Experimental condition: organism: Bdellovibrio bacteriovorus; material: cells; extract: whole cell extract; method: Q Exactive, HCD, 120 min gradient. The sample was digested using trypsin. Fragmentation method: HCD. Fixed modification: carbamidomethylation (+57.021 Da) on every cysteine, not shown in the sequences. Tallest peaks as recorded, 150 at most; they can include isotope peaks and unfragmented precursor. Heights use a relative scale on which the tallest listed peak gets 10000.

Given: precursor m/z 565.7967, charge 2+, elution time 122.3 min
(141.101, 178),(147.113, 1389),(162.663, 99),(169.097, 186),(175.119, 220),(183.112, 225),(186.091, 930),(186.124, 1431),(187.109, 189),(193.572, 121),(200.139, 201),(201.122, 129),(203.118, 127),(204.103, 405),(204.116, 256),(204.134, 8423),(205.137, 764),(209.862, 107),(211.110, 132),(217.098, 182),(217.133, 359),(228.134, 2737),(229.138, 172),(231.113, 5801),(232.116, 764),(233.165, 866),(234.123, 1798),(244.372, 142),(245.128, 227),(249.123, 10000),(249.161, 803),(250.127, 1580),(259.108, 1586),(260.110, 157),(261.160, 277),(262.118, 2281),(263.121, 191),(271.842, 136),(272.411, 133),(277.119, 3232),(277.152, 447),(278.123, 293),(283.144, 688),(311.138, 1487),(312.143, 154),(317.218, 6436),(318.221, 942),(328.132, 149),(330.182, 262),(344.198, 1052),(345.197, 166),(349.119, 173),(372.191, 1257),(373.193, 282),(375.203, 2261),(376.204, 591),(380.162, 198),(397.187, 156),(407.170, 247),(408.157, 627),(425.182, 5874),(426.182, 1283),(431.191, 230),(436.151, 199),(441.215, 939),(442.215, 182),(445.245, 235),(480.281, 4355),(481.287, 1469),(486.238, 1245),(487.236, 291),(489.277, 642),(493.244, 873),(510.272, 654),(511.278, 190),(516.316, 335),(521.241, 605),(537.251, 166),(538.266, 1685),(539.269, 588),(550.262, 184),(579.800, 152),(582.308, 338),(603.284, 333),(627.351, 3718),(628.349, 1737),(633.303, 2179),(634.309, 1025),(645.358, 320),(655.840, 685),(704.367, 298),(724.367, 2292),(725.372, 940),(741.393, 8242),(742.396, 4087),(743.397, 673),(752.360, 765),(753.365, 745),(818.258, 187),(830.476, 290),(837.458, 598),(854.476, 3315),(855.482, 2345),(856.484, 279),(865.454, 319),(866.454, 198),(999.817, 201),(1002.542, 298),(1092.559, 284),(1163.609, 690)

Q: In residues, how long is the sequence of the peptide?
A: 9 residues.

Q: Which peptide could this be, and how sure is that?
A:
- EFINFYIGK - 99%

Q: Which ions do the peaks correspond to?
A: 147.113 -> y1, 204.134 -> y2, 317.218 -> y3, 480.281 -> y4, 627.351 -> y5, 741.393 -> y6, 854.476 -> y7, 277.119 -> b2, 186.124 -> y2-H2O, 187.109 -> y2-NH3, 724.367 -> y6-NH3, 837.458 -> y7-NH3, 259.108 -> b2-H2O, 372.191 -> b3-H2O, 486.238 -> b4-H2O, 633.303 -> b5-H2O, 249.123 -> a2, 200.139 -> internal IN-CO, 228.134 -> internal IN, 233.165 -> internal FI-CO, 234.123 -> internal NF-CO, 261.160 -> internal FI, 262.118 -> internal NF, 283.144 -> internal FY-CO, 311.138 -> internal FY, 375.203 -> internal FIN, 425.182 -> internal NFY, 538.266 -> internal INFY, 205.137 -> y2 13C, 229.138 -> internal IN 13C, 250.127 -> a2 13C, 260.110 -> b2-H2O 13C, 263.121 -> internal NF 13C, 278.123 -> b2 13C, 312.143 -> internal FY 13C, 318.221 -> y3 13C, 373.193 -> b3-H2O 13C, 376.204 -> internal FIN 13C, 426.182 -> internal NFY 13C, 481.287 -> y4 13C, 539.269 -> internal INFY 13C, 628.349 -> y5 13C, 634.309 -> b5-H2O 13C, 725.372 -> y6-NH3 13C, 742.396 -> y6 13C, 743.397 -> y6 13C2, 855.482 -> y7 13C, 856.484 -> y7 13C2

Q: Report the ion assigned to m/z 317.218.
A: The ion at m/z 317.218 is y3, corresponding to the last 3 residues (IGK), charge 1+.

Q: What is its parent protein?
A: Phosphate-binding protein (pstS, Q6MMH3, Bdellovibrio bacteriovorus), residues 271 to 279.

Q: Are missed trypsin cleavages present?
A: No, none.

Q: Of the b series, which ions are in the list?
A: b2.